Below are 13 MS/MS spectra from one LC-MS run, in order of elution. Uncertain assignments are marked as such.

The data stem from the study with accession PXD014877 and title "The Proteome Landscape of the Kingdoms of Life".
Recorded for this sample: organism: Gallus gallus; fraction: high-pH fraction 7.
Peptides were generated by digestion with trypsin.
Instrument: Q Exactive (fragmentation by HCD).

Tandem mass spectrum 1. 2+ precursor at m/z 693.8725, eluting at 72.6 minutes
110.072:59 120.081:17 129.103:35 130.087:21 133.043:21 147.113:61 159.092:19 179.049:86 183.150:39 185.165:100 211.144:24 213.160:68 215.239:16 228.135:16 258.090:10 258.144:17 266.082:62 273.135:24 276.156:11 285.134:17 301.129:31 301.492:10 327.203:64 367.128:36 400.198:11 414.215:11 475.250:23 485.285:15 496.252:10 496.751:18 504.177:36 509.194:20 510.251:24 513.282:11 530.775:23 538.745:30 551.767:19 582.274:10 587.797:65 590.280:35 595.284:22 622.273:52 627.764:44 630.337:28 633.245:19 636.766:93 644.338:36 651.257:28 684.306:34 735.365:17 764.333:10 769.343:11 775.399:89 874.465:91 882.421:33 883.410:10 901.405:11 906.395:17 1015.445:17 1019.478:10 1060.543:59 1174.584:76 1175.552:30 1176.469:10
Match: VLNWVK[Carbamidomethyl]DQAEK
Probability correct: 75%
Labelled peaks: 185.165: a2; 874.465: y7; 775.399: y6; 1174.584: y9; 213.160: b2; 587.797: y9++; 327.203: b3; 147.113: y1; 1060.543: y8; 644.338: y10++; 590.280: y5; 129.103: y1-H2O; 301.129: int. NW; 273.135: int. NW-CO; 530.775: y8++; 475.250: y4; 130.087: y1-NH3; 159.092: W immonium; 258.144: y2-H2O; 228.135: int. LN; 485.285: a4; 400.198: int. NWV; 414.215: int. LNW; 276.156: y2; 513.282: b4; 496.252: b4-NH3

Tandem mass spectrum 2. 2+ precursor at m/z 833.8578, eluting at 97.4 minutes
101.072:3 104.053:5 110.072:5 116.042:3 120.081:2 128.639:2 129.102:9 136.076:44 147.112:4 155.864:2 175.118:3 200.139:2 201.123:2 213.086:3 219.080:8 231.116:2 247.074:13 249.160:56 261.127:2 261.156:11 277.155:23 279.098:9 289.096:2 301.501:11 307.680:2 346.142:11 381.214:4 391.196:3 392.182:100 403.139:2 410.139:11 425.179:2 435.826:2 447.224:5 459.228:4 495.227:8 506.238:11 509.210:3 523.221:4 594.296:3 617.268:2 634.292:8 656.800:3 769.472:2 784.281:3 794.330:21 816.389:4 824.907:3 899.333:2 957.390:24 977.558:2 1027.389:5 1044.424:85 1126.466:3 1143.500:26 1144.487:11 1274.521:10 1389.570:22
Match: LYDMVSYC[Carbamidomethyl]QNMNK via the M+1 peak
Probability correct: 99%
Mods: carbamidomethylation on C8
Cleavages seen: 11 of 12
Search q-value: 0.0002
Labelled peaks: 392.182: b3; 1044.424: y8; 249.160: a2; 136.076: Y immonium; 1143.500: y9; 957.390: y7; 277.155: b2; 1389.570: y11; 794.330: y6; 247.074: int. DM; 410.139: int. YDM; 346.142: int. DMV; 506.238: y4; 261.156: y2; 1274.521: b10; 279.098: int. YD; 129.102: y1-H2O; 634.292: y5; 219.080: int. DM-CO; 495.227: a4; 104.053: M immonium; 1027.389: y8-NH3; 147.112: y1; 523.221: b4; 509.210: int. YDMV; 1126.466: y9-NH3; 101.072: Q immonium; 231.116: int. MV; 617.268: y5-NH3; 289.096: int. C[Carbamidomethyl]Q; 403.139: int. C[Carbamidomethyl]QN

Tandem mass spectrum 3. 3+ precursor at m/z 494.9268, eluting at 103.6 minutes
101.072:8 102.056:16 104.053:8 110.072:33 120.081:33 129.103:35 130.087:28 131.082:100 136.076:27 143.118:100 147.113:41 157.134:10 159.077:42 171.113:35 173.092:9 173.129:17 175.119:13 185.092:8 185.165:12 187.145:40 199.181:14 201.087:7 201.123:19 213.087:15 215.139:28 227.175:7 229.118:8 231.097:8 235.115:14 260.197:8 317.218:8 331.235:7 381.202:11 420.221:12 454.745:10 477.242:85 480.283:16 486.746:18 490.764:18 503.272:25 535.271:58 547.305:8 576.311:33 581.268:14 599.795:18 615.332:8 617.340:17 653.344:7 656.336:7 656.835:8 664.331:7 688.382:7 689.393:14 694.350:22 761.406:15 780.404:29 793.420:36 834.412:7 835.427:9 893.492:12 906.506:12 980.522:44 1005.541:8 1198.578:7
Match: AVEIPHM[Oxidation]DIEALK via the M+1 peak
Probability correct: 98%
Mods: oxidation on M7
Cleavages seen: 7 of 12
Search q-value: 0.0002
Labelled peaks: 143.118: a2; 535.271: y9++; 147.113: y1; 171.113: b2; 129.103: y1-H2O; 110.072: H immonium; 130.087: y1-NH3; 503.272: y9-CH4SO++; 486.746: y8++; 102.056: E immonium; 454.745: y8-CH4SO++; 835.427: y7; 1005.541: y9-CH4SO; 260.197: y2; 104.053: M immonium; 656.835: y11++ iso1; 656.336: y11++; 331.235: y3

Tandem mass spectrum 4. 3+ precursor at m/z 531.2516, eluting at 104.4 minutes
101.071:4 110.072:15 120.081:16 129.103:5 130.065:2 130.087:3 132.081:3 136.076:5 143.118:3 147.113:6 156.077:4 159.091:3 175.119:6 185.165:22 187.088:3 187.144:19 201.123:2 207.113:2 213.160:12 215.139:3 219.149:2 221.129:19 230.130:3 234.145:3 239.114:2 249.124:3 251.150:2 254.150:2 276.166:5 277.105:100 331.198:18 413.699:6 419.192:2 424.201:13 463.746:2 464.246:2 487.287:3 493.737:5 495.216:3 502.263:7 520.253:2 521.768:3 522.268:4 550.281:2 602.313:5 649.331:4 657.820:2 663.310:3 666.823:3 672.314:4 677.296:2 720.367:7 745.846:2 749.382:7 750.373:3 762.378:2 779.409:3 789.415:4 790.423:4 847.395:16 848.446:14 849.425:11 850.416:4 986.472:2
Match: TFEDLHEAFPETR
Probability correct: 99%
Mods: none
Cleavages seen: 9 of 12
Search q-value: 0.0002
Labelled peaks: 221.129: a2; 120.081: F immonium; 110.072: H immonium; 502.263: y4; 720.367: y6; 175.119: y1; 493.737: y8++; 276.166: y2; 649.331: y5; 672.314: y11++; 663.310: y11-H2O++; 249.124: b2; 986.472: y8; 745.846: y12++; 550.281: y9++

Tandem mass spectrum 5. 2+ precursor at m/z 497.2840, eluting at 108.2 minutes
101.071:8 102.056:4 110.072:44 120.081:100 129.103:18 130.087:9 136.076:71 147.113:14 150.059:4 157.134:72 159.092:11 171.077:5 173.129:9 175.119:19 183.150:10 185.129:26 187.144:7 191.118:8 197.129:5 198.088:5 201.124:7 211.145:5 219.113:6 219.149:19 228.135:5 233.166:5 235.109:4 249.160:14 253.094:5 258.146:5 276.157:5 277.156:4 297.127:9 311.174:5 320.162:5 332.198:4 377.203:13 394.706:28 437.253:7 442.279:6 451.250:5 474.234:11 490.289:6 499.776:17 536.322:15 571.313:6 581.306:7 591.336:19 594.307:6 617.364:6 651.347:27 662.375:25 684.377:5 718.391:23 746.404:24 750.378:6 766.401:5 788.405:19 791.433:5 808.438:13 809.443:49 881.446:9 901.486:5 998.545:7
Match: ALFATLTEK
Probability correct: 99%
Mods: none
Cleavages seen: 7 of 8
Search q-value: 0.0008
Labelled peaks: 120.081: F immonium; 157.134: a2; 809.443: y7; 185.129: b2; 662.375: y6; 591.336: y5; 129.103: y1-H2O; 147.113: y1; 377.203: y3; 130.087: y1-NH3; 617.364: b6; 490.289: y4; 791.433: y7-H2O; 276.157: y2; 258.146: y2-H2O; 320.162: int. FAT; 332.198: b3; 102.056: E immonium

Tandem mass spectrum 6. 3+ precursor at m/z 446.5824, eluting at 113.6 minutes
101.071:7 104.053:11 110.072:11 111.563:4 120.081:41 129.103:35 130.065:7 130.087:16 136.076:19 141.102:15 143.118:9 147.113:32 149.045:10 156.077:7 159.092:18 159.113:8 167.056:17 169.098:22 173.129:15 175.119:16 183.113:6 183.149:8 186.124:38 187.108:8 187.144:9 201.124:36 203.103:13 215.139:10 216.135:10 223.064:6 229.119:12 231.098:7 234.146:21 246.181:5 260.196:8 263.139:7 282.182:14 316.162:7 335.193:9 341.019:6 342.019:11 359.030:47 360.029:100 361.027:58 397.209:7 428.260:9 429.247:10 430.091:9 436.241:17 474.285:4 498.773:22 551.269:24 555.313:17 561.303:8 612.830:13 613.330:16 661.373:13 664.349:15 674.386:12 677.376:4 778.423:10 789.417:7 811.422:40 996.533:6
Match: IDLK[Carbamidomethyl]FIDTTSK
Probability correct: 90%
Mods: carbamidomethylation on K4
Cleavages seen: 10 of 10
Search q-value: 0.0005
Labelled peaks: 120.081: F immonium; 811.422: y7; 201.124: a2; 129.103: y1-H2O; 147.113: y1; 551.269: y5; 498.773: y8++; 234.146: y2; 159.092: y3-H2O++; 555.313: y9++; 436.241: y4; 130.087: y1-NH3; 613.330: y10++ iso1; 664.349: y6; 612.830: y10++; 229.119: b2; 674.386: b5; 216.135: y2-H2O; 335.193: y3; 561.303: int. DLK[Carbamidomethyl]F; 397.209: y7-H2O++; 996.533: y8

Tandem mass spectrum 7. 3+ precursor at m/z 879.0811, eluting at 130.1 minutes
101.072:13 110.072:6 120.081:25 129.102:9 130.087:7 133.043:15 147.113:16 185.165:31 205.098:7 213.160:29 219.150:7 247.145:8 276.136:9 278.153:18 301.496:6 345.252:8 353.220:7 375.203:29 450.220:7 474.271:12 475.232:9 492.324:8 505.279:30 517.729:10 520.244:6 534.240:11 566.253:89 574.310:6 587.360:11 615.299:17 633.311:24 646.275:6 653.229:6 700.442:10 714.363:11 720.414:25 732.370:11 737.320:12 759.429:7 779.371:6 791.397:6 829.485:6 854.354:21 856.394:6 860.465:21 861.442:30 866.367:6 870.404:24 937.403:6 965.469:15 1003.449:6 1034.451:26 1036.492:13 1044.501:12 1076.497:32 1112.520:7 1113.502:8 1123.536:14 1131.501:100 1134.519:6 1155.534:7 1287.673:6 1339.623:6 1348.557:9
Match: VFQVLLEQGSNAGC[Carbamidomethyl]PPAESQEDMK via the M+1 peak
Probability correct: 95%
Mods: carbamidomethylation on C14
Cleavages seen: 15 of 23
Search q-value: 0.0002
Labelled peaks: 1131.501: y10; 566.253: y10++; 185.165: int. VL-CO; 375.203: b3; 213.160: int. VL; 1034.451: y9; 120.081: F immonium; 278.153: y2; 147.113: y1; 133.043: C(cam) immonium; 101.072: Q immonium; 737.320: y6; 474.271: b4; 587.360: b5; 517.729: y9++; 700.442: b6; 1348.557: y12; 129.102: y1-H2O; 276.136: int. FQ; 247.145: b2; 1113.502: y10-H2O; 130.087: y1-NH3; 219.150: a2; 829.485: b7; 866.367: y7; 646.275: y11++; 937.403: y8

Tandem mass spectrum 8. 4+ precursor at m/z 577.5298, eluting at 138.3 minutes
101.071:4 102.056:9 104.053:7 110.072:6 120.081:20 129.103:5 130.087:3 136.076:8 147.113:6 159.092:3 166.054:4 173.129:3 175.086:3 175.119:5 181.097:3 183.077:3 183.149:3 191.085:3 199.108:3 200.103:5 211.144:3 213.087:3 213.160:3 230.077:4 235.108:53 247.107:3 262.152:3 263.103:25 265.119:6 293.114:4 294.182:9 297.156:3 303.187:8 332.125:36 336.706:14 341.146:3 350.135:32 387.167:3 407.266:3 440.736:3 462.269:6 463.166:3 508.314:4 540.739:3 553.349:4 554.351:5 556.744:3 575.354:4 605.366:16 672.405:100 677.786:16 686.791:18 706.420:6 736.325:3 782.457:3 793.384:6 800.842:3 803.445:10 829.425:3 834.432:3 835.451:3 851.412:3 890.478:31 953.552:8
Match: EYLC[Carbamidomethyl]NHHGFVDVETPTLFK via the M+1 peak
Probability correct: 99%
Mods: carbamidomethylation on C4
Cleavages seen: 9 of 18
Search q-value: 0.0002
Labelled peaks: 120.081: F immonium; 686.791: b11++; 677.786: b11-H2O++; 605.366: y5; 102.056: a1; 294.182: y2; 303.187: y5++; 136.076: Y immonium; 265.119: a2; 147.113: y1; 110.072: H immonium; 706.420: y6; 129.103: y1-H2O; 508.314: y4; 293.114: b2; 407.266: y3; 130.087: y1-NH3; 800.842: b13++; 736.325: b12++; 835.451: y7

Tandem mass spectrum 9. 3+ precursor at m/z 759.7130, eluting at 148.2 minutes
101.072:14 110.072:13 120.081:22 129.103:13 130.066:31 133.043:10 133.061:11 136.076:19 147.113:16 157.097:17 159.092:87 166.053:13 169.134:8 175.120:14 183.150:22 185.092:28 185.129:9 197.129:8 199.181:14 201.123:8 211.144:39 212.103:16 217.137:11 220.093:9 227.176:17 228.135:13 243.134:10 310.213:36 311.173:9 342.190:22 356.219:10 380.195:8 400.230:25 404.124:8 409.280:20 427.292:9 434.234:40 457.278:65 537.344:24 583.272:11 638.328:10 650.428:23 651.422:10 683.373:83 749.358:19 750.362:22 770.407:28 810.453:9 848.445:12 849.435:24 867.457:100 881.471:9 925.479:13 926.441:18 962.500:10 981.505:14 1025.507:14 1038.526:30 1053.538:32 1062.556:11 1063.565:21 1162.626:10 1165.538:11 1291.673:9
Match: PLVVQLC[Carbamidomethyl]DQWGNPSPEPNVK
Probability correct: 99%
Mods: carbamidomethylation on C7
Cleavages seen: 15 of 19
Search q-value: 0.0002
Labelled peaks: 867.457: y8; 159.092: W immonium; 683.373: y6; 457.278: y4; 434.234: y8++; 211.144: b2; 310.213: b3; 1053.538: b9; 1038.526: y10; 770.407: y7; 185.092: int. PS; 849.435: y8-H2O; 537.344: b5; 650.428: b6; 183.150: a2; 342.190: y6++; 409.280: b4; 157.097: int. PS-CO; 147.113: y1; 212.103: int. NP; 981.505: y9; 101.072: Q immonium; 228.135: int. VQ; 129.103: y1-H2O; 925.479: b8; 133.043: C(cam) immonium; 311.173: int. PNV; 810.453: b7; 404.124: int. C[Carbamidomethyl]DQ

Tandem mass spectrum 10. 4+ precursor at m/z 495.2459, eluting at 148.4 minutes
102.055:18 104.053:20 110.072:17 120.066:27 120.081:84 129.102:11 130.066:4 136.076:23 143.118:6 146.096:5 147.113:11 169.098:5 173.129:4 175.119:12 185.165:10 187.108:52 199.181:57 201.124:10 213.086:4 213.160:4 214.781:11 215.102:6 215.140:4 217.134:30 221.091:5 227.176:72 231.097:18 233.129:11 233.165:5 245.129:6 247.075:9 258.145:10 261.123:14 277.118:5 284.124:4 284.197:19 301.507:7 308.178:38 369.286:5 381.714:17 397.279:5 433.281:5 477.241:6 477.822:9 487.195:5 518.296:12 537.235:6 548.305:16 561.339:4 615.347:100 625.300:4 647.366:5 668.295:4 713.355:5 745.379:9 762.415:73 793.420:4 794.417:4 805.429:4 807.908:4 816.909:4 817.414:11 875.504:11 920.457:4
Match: MDVDFSHLIDASVDK[Carbamidomethyl]TK
Probability correct: 70%
Labelled peaks: 120.081: F immonium; 104.053: M immonium; 110.072: H immonium; 548.305: y4; 129.102: y1-H2O; 147.113: y1; 247.075: b2; 647.366: y5; 433.281: y3; 805.429: y7; 816.909: y14++; 920.457: y8; 807.908: y14-H2O++

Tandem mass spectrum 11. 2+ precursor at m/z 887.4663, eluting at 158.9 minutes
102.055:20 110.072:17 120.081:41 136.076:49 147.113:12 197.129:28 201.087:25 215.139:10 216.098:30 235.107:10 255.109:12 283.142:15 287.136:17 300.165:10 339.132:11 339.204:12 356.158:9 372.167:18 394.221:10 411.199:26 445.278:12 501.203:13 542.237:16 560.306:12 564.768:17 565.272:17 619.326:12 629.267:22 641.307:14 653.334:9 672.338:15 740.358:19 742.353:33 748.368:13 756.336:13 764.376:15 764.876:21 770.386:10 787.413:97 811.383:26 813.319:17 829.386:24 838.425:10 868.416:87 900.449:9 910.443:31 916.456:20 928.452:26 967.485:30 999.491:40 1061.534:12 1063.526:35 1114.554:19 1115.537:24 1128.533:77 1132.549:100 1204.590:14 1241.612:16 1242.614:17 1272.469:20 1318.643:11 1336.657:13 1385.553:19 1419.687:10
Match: VPLQGFAALEGMN[Deamidated]GIQK
Probability correct: 80%
Labelled peaks: 120.081: F immonium; 197.129: b2; 1115.537: y11-NH3; 102.055: E immonium; 1114.554: y11-H2O; 1336.657: y13; 748.368: y7; 147.113: y1; 1061.534: y10; 445.278: y4; 339.204: int. PLQ; 560.306: y5; 1318.643: y13-H2O

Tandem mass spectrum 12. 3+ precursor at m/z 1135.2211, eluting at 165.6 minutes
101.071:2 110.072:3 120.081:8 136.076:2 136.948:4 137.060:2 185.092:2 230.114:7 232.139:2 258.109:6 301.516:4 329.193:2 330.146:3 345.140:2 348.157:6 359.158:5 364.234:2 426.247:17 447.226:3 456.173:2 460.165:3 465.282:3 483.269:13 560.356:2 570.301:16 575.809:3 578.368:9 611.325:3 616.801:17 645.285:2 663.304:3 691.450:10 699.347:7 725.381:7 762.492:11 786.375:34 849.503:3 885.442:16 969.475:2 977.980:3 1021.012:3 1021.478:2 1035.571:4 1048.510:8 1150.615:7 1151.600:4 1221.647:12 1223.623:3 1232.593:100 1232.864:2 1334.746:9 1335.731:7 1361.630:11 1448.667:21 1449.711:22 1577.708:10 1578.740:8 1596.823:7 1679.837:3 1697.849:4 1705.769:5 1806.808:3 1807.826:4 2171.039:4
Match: ILHTLLASGEDALDFTQESEPSYVSESGPPGR via the M+1 peak
Probability correct: 99%
Mods: none
Cleavages seen: 25 of 31
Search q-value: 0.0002
Labelled peaks: 1232.593: y12; 786.375: y8; 1448.667: y14; 616.801: y12++; 426.247: y4; 570.301: y6; 885.442: y9; 483.269: y5; 1221.647: b12; 762.492: b7; 1361.630: y13; 1577.708: y15; 691.450: b6; 578.368: b5; 1334.746: b13; 120.081: F immonium; 1048.510: y10; 1596.823: b15; 1150.615: b11; 725.381: b14++; 699.347: y7; 230.114: int. TQ; 348.157: int. PSY; 258.109: int. QE; 359.158: int. TQE; 1705.769: y16; 1697.849: b16; 1807.826: y17 iso1; 2171.039: b20; 1035.571: b10; 977.980: b18++; 447.226: int. ALDF; 465.282: b4; 575.809: b11++; 1806.808: y17; 110.072: H immonium; 611.325: b12++; 330.146: int. PSY-H2O; 136.076: Y immonium; 185.092: int. PS; 969.475: b18-NH3++; 329.193: y3; 560.356: b5-H2O; 232.139: y2; 345.140: int. QES; 101.071: Q immonium; 364.234: b3

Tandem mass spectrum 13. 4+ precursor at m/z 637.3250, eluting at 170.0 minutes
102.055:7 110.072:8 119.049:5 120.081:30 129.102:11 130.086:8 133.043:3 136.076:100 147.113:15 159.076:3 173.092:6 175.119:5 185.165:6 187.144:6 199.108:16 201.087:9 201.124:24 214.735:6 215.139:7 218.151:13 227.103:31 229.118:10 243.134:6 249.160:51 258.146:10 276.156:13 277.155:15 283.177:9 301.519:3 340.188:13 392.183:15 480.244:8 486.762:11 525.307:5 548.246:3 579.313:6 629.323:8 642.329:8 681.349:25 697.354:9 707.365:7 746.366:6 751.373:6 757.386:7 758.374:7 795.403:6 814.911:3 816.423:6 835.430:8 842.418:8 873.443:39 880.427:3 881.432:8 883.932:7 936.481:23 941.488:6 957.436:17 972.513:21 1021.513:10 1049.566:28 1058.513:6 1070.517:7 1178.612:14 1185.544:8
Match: YLDIPK[Carbamidomethyl]MLDAEDIVGTARPDEK
Probability correct: 70%
Labelled peaks: 136.076: Y immonium; 249.160: a2; 873.443: y8; 681.349: y18+++; 201.124: int. LD-CO; 972.513: y9; 392.183: b3; 277.155: b2; 147.113: y1; 276.156: y2; 129.102: y1-H2O; 486.762: y9++; 1021.513: y18++; 229.118: int. LD; 258.146: y2-H2O; 201.087: int. AE; 283.177: int. PK[Carbamidomethyl]; 697.354: y6-H2O; 642.329: int. PK[Carbamidomethyl]MLD; 130.086: y1-NH3; 758.374: y14++; 102.055: E immonium; 757.386: y20+++; 173.092: int. TA; 816.423: y7; 880.427: y16++; 159.076: int. GT; 814.911: y15++